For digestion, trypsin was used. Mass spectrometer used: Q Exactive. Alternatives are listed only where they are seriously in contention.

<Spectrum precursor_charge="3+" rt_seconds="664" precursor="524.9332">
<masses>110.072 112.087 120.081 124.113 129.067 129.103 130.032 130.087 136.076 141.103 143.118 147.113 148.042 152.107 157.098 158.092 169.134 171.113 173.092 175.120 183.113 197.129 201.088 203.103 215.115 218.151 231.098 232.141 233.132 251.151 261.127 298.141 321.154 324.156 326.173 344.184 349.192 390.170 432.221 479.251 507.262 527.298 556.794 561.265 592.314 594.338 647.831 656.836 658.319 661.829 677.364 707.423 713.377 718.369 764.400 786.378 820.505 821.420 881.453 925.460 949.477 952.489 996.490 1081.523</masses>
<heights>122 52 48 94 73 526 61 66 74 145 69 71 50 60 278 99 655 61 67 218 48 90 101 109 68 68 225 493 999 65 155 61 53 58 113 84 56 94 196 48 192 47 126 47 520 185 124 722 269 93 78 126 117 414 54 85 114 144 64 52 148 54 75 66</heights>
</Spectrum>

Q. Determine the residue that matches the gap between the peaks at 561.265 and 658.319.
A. Subtraction gives 97.054, which matches the residue mass of proline (P) (97.053).

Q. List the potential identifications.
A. M[+15.9949]IEAVARQPEAEGR
Confidence: 99%

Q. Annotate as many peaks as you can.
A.
imm R-NH3	112.09
int. AV-CO	143.12
y1-NH3	158.09
int. AV	171.11
int. EA-CO	173.09
y1	175.12
b2-CH4SO	197.13
int. EA	201.09
y2-NH3	215.12
y2	232.14
a2	233.13
b2	261.13
int. PEA	298.14
b3-CH4SO	326.17
b3	390.17
y4	432.22
y9^2	507.26
y10^2	556.79
y5	561.27
y11^2	592.31
y12-H2O^2	647.83
y12^2	656.84
y6	658.32
y13^2	713.38
y7	786.38
y9-NH3	996.49
Probably mixed in: VGAGSGGTLMAK (2+, m/z 524.78): y1 147.11, b2 157.10, y2 218.15, y3 349.19, y7 677.36, y8 764.40, y9 821.42, y11 949.48